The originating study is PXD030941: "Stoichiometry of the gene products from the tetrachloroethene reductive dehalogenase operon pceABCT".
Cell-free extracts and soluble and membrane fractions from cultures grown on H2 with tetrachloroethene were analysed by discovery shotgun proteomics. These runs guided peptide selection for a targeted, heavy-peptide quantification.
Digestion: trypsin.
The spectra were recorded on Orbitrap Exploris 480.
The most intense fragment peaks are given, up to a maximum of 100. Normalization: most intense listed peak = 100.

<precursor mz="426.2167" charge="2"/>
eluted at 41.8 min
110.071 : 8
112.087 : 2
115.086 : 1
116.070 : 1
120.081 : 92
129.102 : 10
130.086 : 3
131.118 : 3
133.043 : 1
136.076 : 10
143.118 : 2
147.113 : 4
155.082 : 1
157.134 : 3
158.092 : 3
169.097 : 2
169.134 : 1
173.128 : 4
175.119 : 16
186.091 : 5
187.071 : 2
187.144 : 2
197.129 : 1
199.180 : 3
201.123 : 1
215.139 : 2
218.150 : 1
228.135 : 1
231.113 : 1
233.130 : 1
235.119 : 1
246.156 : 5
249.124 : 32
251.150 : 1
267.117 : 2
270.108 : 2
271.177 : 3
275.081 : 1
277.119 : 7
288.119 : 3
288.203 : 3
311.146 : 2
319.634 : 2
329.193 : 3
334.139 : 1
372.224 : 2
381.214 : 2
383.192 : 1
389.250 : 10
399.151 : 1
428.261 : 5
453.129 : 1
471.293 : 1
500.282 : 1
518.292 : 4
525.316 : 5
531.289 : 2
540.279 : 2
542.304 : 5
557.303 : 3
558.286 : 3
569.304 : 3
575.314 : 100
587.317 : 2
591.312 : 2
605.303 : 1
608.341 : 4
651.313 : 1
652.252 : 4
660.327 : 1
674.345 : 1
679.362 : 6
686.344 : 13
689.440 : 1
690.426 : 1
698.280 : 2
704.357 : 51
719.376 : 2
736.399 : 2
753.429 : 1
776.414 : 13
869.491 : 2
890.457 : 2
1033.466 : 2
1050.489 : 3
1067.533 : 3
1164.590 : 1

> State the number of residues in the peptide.
7 residues.

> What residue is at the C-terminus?
R (arginine).

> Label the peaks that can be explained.
immonium R-NH3 = 112.087, immonium F = 120.081, y1-NH3 = 158.092, y1 = 175.119, int. EG = 187.071, int. TI-CO = 187.144, int. TI-H2O = 197.129, int. TI = 215.139, a2 = 249.124, int. GET-H2O = 270.108, y2-NH3 = 271.177, b2 = 277.119, int. GET = 288.119, y2 = 288.203, b3 = 334.139, y3-NH3 = 372.224, y3 = 389.250, y4-H2O = 500.282, y4 = 518.292, y5-H2O = 557.303, y5-NH3 = 558.286, y5 = 575.314, y6-H2O = 686.344, y6 = 704.357

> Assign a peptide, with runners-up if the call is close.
{"FEGETIR": 0.99}